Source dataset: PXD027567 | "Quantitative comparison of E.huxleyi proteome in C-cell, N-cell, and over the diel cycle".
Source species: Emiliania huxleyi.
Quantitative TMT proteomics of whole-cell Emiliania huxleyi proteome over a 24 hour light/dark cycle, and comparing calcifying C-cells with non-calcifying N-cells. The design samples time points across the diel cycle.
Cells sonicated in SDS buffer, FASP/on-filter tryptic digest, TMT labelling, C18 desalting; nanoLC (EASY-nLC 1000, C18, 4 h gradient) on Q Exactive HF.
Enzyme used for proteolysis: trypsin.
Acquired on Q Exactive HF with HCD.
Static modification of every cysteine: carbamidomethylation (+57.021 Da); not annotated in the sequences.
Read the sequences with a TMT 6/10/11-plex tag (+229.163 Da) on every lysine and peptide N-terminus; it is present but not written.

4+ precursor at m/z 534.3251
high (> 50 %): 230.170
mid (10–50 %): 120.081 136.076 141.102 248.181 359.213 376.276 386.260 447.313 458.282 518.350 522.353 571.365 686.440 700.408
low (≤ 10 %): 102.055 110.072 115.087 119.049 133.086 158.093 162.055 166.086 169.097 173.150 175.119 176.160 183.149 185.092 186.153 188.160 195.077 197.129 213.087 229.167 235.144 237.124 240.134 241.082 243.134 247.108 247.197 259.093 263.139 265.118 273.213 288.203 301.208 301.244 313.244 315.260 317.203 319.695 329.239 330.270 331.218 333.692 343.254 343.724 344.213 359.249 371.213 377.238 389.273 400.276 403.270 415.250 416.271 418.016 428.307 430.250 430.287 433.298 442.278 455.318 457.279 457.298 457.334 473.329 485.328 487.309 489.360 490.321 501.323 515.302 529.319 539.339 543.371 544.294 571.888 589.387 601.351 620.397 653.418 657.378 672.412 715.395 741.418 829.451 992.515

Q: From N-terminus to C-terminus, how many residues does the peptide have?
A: Peptide length = 13 residues.

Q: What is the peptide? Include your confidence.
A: EVLEEYVKPAAAK
Probability: 0.99
Not ruled out: none

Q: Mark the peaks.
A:
102.055  imm(E)
136.076  imm(Y)
230.170  whole tag
240.134  int PAA
331.218  a1
343.724  y5^2
359.213  b1
359.249  y1-NH3
376.276  y1
430.287  a2
447.313  y2
458.282  b2
501.323  y3-NH3
518.350  y3
522.353  y6^2
543.371  a3
571.365  b3
571.888  y7^2
589.387  y4
620.397  int YVK
653.418  y8^2
672.412  a4
686.440  y5
700.408  b4
829.451  b5
992.515  b6

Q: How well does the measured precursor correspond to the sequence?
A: Calculation gives m/z 534.3236, hence an error of +2.8 ppm.

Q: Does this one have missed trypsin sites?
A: No site was missed.